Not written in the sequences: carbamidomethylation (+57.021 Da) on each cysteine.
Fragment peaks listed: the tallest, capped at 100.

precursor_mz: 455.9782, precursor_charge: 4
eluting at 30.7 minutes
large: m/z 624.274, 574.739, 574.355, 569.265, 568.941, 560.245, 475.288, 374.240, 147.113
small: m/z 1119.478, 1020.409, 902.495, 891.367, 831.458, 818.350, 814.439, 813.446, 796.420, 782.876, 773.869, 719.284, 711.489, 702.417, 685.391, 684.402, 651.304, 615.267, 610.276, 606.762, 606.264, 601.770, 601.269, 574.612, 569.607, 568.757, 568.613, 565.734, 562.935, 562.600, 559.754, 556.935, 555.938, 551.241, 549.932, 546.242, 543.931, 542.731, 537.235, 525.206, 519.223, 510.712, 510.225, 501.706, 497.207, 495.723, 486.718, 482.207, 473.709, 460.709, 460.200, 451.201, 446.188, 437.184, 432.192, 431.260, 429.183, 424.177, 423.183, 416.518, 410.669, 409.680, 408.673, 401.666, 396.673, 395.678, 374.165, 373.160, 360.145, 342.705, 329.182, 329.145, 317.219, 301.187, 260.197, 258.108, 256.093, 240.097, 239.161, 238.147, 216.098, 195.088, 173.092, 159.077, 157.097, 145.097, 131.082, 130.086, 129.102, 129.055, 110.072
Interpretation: VGTNN[Deamidated]HGHTAEQVTGGIK (confidence 0.50) / VGTN[Deamidated]NHGHTAEQVTGGIK (confidence 0.50)
Protein: Platelet-activating factor acetylhydrolase IB subunit alpha1 (PAFAH1B3, Q15102); Location: 101-118; Taxon: Homo sapiens; Precursor neutral mass: 1819.884 Da
Fragment annotation for the first candidate:
110.072	imm(H)
129.102	a2
130.086	y1-NH3
131.082	GT-CO internal
145.097	TA-CO internal
147.113	y1
157.097	b2
159.077	GT internal
173.092	TA internal
195.088	HG internal
216.098	TN internal
238.147	y5++
240.097	EQ-H2O internal
258.108	EQ internal
260.197	y2
317.219	y3
329.145	AEQ internal
329.182	QVT internal
342.705	y7-H2O++
374.240	y4
409.680	b8++
416.518	b12+++
451.201	b9-H2O++
460.200	b9++
475.288	y5
486.718	b10-H2O++
495.723	b10++
551.241	b11-H2O++
560.245	b11++
574.355	y6
574.612	y17+++
606.264	b6-H2O
615.267	b12-H2O++
624.274	b6
684.402	y7-H2O
685.391	y7-NH3
702.417	y7
773.869	y15-NH3++
813.446	y8-H2O
818.350	b8
831.458	y8
902.495	y9
1119.478	b11

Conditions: In terms of species, the sample is from Homo sapiens. Spectra were acquired by HCD fragmentation.